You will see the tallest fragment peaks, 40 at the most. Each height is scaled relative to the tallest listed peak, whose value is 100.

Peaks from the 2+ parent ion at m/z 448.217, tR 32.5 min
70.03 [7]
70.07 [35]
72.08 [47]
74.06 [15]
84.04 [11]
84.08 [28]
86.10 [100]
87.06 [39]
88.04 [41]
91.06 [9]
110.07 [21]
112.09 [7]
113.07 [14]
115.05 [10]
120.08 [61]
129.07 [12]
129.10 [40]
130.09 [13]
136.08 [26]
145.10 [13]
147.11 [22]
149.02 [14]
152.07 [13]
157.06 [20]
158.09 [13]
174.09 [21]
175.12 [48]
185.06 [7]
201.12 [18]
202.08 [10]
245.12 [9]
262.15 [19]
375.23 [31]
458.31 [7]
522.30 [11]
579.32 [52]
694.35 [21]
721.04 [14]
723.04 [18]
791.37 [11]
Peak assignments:
Imm-L/I 86.10
a1 87.06
Imm-D 88.04
Imm-R-NH3 112.09
Imm-F 120.08
y1-NH3 158.09
a2 174.09
y1 175.12
b2-NH3 185.06
internal-LS 201.12
b2 202.08
y2-NH3 245.12
y2 262.15
y3 375.23
y4 522.30
y5 579.32
y6 694.35
Putative peptide: NSDGFLSR
Probability correct: 99%
Mods: none
Formula: C37H58N12O14
Bonds covered: 6 of 7
Source protein: 16 kDa calcium-binding protein (A0A5K4F4R6)
Residues: 17-24
Protein's organism: Schistosoma mansoni
Observed mass: 894.419 Da

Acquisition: Sample source (organism): Schistosoma mansoni. The enzyme used for digestion was trypsin.